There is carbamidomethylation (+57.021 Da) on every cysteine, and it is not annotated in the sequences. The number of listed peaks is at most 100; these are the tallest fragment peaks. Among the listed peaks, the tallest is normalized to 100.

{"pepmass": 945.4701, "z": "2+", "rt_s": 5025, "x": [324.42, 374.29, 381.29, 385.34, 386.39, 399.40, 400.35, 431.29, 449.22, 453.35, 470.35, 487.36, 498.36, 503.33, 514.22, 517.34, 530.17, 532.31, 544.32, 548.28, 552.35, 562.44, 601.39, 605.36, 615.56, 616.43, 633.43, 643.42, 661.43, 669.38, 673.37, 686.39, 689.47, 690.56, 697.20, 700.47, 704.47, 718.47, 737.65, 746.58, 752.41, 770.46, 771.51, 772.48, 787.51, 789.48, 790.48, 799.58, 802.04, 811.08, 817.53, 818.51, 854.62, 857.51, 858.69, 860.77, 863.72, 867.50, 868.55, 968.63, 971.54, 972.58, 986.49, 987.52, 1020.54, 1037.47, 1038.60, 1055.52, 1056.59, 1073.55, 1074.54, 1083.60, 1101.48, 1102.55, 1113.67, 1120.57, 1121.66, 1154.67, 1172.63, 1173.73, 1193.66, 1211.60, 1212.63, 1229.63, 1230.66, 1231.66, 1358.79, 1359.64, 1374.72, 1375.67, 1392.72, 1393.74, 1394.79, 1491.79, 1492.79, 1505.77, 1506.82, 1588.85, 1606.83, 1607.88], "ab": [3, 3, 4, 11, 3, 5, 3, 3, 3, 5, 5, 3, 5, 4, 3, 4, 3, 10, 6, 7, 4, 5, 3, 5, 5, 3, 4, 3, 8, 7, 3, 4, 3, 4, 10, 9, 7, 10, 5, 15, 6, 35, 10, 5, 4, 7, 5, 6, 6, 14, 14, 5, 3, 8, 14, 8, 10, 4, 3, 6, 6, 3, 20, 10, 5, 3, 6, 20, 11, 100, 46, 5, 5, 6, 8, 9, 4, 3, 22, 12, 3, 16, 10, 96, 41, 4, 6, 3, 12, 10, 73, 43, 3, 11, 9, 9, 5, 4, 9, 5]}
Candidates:
* IGVEVYGVSTDTHFTHK: weak
* LGVEVYGVSTDTHFTHK: weak
The I/L forms fit the peaks equally well.
Precursor neutral mass: 1888.926 Da
Peaks accounted for under the best match:
* 381.29 = b4-H2O+
* 385.34 = y3+
* 386.39 = y3+ 13C
* 399.40 = b4+
* 470.35 = a5+
* 498.36 = b5+
* 532.31 = y4+
* 633.43 = a6+
* 643.42 = b6-H2O+
* 661.43 = b6+
* 669.38 = y5+
* 697.20 = y12++
* 700.47 = b7-H2O+
* 718.47 = b7+
* 746.58 = y13++
* 752.41 = y6-H2O+
* 770.46 = y6+
* 771.51 = y6+ 13C
* 789.48 = a8+
* 799.58 = b8-H2O+
* 811.08 = y14++
* 817.53 = b8+
* 818.51 = b8+ 13C
* 867.50 = y7-H2O+
* 986.49 = y8+
* 987.52 = y8+ 13C
* 1055.52 = y9-H2O+
* 1056.59 = y9-H2O+ 13C
* 1073.55 = y9+
* 1074.54 = y9+ 13C
* 1102.55 = b11-H2O+
* 1120.57 = b11+
* 1121.66 = b11+ 13C
* 1154.67 = y10-H2O+
* 1172.63 = y10+
* 1173.73 = y10+ 13C
* 1193.66 = a12+
* 1211.60 = y11-H2O+
* 1229.63 = y11+
* 1230.66 = y11+ 13C
* 1358.79 = b13+
* 1359.64 = b13+ 13C
* 1374.72 = y12-H2O+
* 1392.72 = y12+
* 1393.74 = y12+ 13C
* 1491.79 = y13+
* 1492.79 = y13+ 13C
* 1505.77 = b14+
* 1506.82 = b14+ 13C
* 1588.85 = b15-H2O+
* 1606.83 = b15+
* 1607.88 = b15+ 13C

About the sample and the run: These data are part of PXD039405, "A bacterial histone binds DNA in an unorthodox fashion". Sample details: organism: Bdellovibrio bacteriovorus; material: cells; extract: sucrose gradient top fraction (soluble cytosolic proteins); method: LTQ Orbitrap Velos, CID, 120 min stepped gradient. Cleaved with trypsin. Fragmentation by CID. Low-resolution MS/MS; allow 0.5 m/z on fragment masses.